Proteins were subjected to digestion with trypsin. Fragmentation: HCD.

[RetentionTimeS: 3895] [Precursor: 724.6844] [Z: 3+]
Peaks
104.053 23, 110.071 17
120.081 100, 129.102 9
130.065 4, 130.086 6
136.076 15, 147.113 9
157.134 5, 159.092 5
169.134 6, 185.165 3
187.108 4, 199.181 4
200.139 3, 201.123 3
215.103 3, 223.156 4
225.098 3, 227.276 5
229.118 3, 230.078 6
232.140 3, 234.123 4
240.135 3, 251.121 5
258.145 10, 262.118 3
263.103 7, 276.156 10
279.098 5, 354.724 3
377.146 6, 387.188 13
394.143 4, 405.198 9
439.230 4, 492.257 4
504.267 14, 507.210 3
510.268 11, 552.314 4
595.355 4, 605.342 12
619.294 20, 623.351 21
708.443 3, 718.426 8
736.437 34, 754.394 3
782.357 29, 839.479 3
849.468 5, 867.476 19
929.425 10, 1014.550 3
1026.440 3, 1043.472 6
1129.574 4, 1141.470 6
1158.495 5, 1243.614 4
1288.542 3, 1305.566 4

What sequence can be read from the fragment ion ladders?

Precursor: m/z 724.6844; charge: 3+; neutral mass: 2171.031 Da.

y series, read from the C-terminus, starting from water plus a proton (19.018):
y1 147.113: +128.095 = K
y2 276.156: +129.043 = E
y3 405.198: +129.042 = E
y4 504.267: +99.069 = V
y5 619.294: +115.027 = D
y6 782.357: +163.063 = Y
y7 929.425: +147.068 = F
y8 1043.472: +114.047 = N
y9 1158.495: +115.023 = D
y10 1305.566: +147.071 = F
The whole peptide (MH+) lies 866.47 above the last y ion, matching unidentified residues

In the b series, reading runs from the N-terminus and begins at a proton (1.007):
b ion 510.268: +509.261 = unidentified residues
b ion 623.351: +113.083 = L/I
b ion 736.437: +113.086 = L/I
b ion 867.476: +131.039 = M
b ion 1014.550: +147.074 = F
b ion 1129.574: +115.024 = D
b ion 1243.614: +114.040 = N

These steps get as far as [gap 509.261]LLMFDNFYDVEEK, leaving the gaps open. L = Leu or Ile.

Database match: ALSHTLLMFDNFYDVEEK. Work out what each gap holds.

The gap of 509.261 is ALSHT, calculated 509.260.
The peptide's calculated mass is 2171.025 Da.

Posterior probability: 0.99
Fragment assignments:
M immonium	104.053
H immonium	110.071
F immonium	120.081
y1-H2O+	129.102
y1-NH3+	130.086
Y immonium	136.076
y1+	147.113
a2+	157.134
internal-DV-CO	187.108
internal-LS	201.123
internal-DV	215.103
internal-SH	225.098
internal-VE	229.118
internal-DN	230.078
internal-NF-CO	234.123
y2-H2O+	258.145
internal-NF	262.118
internal-FD	263.103
y2+	276.156
internal-YD	279.098
internal-FDN	377.146
y3-H2O+	387.188
internal-MFD	394.143
y3+	405.198
internal-LSHT	439.230
b5-H2O+	492.257
y4+	504.267
internal-YDVE	507.210
b5+	510.268
a6+	595.355
b6-H2O+	605.342
y5+	619.294
b6+	623.351
a7+	708.443
b7-H2O+	718.426
b7+	736.437
y6+	782.357
a8+	839.479
b8-H2O+	849.468
b8+	867.476
y7+	929.425
b9+	1014.550
y8-NH3+	1026.440
y8+	1043.472
b10+	1129.574
y9-NH3+	1141.470
y9+	1158.495
b11+	1243.614
y10-NH3+	1288.542
y10+	1305.566